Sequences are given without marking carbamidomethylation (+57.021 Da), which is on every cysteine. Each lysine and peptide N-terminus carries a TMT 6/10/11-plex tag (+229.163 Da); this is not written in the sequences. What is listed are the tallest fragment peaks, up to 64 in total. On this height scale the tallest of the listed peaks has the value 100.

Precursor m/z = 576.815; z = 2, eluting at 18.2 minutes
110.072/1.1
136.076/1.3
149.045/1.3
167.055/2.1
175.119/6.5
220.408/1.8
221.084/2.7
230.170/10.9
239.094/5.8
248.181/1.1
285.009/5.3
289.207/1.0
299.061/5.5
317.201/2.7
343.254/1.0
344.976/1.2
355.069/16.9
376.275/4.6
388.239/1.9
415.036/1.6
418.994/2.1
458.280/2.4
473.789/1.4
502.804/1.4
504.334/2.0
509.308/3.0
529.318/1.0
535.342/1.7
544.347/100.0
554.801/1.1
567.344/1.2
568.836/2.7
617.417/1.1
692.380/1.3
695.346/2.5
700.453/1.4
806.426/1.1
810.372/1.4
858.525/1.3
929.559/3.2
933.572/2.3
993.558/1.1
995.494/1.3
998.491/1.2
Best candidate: IDAYNTAR
Posterior probability: 85%
Not ruled out: none found
PTMs: only the fixed ones
Calculated monoisotopic mass: 1151.6138 Da
Matched intensity: 14%
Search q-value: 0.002
Explained peaks: y1 +R (175.119), y6 (695.346), y7 +D (810.372), b1 +I (343.254), b2 +D (458.280), b3 +A (529.318), b4 +Y (692.380), b5 +N (806.426), imm(Y) (136.076), tag ion (230.170)

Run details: The sample derives from Oceanidesulfovibrio marinus. A sulfate-reducing bacterium isolated from deep-sea cold seep sediment was grown in sulfate-reducing medium with different added sulfur sources (sulfate, thiosulfate, sulfite, sulfide) or incubated in situ at a cold seep versus the laboratory, and its proteome was compared by TMT-labelled quantitative proteomics. The runs are high-pH reverse-phase fractions of a pooled TMT-labelled peptide mixture. Recorded for this sample: run type: fraction series; strain: CS1; material: cells. Cleaved with trypsin. Fragmentation: HCD; instrument: Q Exactive Plus.